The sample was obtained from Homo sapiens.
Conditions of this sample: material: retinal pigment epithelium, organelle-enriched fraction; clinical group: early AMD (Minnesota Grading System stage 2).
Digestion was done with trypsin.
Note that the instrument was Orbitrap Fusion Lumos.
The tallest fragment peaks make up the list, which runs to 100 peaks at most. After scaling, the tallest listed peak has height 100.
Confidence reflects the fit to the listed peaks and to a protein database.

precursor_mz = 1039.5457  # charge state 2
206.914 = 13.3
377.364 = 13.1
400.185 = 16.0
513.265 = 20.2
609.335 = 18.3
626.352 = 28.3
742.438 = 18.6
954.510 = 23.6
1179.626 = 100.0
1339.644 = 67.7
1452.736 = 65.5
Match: LLADNVIC(cam)PGAPDFLAHVR - 0.90
Chemical formula: C93H148N26O26S
Monoisotopic mass: 2077.0779 Da
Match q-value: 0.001
Protein: Catechol O-methyltransferase (COMT, P21964)
Residues: 216-234
Protein's organism: Homo sapiens
Neutral mass: 2077.077 Da
Ions assigned:
- 742.44: y6
- 954.51: y8
- 1179.63: y11
- 1339.64: y12
- 1452.74: y13
- 626.35: b6
- 609.34: b6-NH3
- 400.19: int(ADNV)